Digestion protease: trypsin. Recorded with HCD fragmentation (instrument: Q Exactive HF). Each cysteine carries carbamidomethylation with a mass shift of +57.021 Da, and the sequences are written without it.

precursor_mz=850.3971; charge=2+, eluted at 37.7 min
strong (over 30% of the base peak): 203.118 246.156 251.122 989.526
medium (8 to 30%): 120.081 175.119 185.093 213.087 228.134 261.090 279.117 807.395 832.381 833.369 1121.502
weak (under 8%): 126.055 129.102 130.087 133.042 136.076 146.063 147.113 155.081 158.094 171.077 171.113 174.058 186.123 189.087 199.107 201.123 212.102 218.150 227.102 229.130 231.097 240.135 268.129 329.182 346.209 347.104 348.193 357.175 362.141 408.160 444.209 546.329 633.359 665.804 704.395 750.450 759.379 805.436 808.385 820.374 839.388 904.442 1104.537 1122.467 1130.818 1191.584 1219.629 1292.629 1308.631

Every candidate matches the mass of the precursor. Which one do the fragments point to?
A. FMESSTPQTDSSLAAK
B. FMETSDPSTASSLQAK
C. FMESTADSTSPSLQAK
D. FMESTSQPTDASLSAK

FMETSDPSTASSLQAK, candidate B. Matched b and y ions: 5 for A, 12 for B, 8 for C and 6 for D.

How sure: 0.99
Fragment ions:
mz,ion
251.12,a2
989.53,y10
279.12,b2
120.08,F immonium
633.36,y6
346.21,y3
805.44,y8
1191.58,y12
129.10,y1-H2O
408.16,b3
218.15,y2
704.40,y7
147.11,y1
1292.63,y13
329.18,y3-NH3
546.33,y5
201.12,y2-NH3
362.14,internal-MET
444.21,internal-PSTAS
130.09,y1-NH3
357.18,internal-PSTA